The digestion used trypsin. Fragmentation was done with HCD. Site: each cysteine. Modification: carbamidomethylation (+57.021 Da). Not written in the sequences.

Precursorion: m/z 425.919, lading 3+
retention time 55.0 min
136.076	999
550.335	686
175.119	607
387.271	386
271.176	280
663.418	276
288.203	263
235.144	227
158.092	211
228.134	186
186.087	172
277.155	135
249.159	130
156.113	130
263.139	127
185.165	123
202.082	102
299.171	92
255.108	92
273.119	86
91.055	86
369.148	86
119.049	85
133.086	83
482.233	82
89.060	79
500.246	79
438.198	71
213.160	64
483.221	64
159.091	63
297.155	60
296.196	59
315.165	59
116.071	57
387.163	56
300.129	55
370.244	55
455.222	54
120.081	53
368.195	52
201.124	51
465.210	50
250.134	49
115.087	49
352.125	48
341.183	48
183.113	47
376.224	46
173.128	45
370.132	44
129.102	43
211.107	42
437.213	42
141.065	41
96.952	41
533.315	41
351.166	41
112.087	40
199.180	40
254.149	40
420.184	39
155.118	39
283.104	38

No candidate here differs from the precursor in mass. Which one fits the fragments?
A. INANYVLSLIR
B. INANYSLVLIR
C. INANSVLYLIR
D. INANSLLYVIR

D, which is INANSLLYVIR.

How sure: 99%
Identified fragments: 175.119 = y1 | 288.203 = y2 | 387.271 = y3 | 550.335 = y4 | 663.418 = y5 | 228.134 = b2 | 299.171 = b3 | 500.246 = b5 | 158.092 = y1-NH3 | 370.244 = y3-NH3 | 211.107 = b2-NH3 | 482.233 = b5-H2O | 483.221 = b5-NH3 | 271.176 = a3 | 173.128 = int SL-CO | 183.113 = int SL-H2O | 185.165 = int VI-CO | 186.087 = int NA | 201.124 = int SL | 202.082 = int NS | 213.160 = int VI | 235.144 = int YV-CO | 249.159 = int LY-CO | 255.108 = int ANS-H2O | 263.139 = int YV | 273.119 = int ANS | 277.155 = int LY | 297.155 = int NSL-H2O | 300.129 = int NAN | 315.165 = int NSL | 376.224 = int LYV | 387.163 = int NANS | 112.087 = R-NH3 immonium | 136.076 = Y immonium